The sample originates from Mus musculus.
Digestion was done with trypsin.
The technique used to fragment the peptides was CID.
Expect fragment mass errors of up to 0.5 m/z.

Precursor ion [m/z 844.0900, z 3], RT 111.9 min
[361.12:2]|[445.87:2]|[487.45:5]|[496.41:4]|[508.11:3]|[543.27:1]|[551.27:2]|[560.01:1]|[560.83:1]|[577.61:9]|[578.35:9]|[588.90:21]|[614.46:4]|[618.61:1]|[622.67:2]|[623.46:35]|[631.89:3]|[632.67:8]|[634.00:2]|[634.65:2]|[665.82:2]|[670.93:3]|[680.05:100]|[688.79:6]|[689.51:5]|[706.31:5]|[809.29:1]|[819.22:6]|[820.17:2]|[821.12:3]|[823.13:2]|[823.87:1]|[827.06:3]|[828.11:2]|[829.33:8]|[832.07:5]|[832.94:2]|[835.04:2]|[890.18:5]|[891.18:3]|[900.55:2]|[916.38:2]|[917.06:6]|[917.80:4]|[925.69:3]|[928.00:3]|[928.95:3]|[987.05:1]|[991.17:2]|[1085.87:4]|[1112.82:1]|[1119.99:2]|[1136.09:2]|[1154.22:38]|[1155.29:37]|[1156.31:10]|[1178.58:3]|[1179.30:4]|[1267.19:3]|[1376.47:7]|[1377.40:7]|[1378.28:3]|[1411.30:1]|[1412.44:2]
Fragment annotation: 361.12 (y2 +WR), 508.11 (y3 +F), 680.05 (y5 +GD), 827.06 (y6 +F), 928.00 (y7 +T), 1154.22 (y9 +PE), 577.61 (y9^2), 1267.19 (y10 +L), 819.22 (b5), 890.18 (b6 +A), 588.90 (b9^2 +TQG), 1376.47 (b11 +SL), 688.79 (b11^2), 925.69 (b15^2), 1178.58 (b19^2), 623.46 (b10-18^2 or y4), 820.17 (b5+i), 891.18 (b6+i)
Suggested sequence: [TMT6plex]-QNAYIATQGSLPETFGDFWR, probability 99%
Modifications: a TMT 6/10/11-plex tag on the N-terminus
Molecular formula: C113[13C]4H169N28[15N]O34
Monoisotopic mass: 2529.2491 Da
Intensity explained: 58%
Cleavages seen: 11 of 19
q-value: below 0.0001
Precursor neutral mass: 2529.248 Da